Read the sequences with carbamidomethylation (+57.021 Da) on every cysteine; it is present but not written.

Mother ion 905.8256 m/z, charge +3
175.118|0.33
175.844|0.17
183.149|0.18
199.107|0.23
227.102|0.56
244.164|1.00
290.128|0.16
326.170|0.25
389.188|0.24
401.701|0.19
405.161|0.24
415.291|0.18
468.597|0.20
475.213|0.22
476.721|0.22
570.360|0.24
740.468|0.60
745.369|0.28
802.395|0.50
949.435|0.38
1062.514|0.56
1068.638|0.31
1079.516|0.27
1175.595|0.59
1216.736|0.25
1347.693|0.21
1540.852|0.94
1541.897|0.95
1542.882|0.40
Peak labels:
  244.16 y2
  1540.85 y14
  740.47 y7
  1175.60 b11
  227.10 PE internal
  1062.51 b10
  802.40 b8
  949.44 b9
  1068.64 y10
  745.37 b7
  326.17 PEV internal
  405.16 b3
  570.36 y5
  389.19 AM(ox)LG internal
  199.11 PE-CO internal
ID: WAM(ox)LGVAGM(ox)LLPEVFTNIGILNVPK, probability 0.90
Calculated mass: 2714.4540 Da | Error: +0.4 ppm | Cleavages seen: 10 of 24 | Residues whose order the peaks leave open: W1-M3, L4-A7, P12-F15, T16-I18, G19-I20, L21-V23, P24-K25

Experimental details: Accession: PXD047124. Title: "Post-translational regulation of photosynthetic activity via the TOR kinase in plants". The sample under study is from Nicotiana benthamiana. The digestion used trypsin. Instrument: Q Exactive; fragmentation: HCD.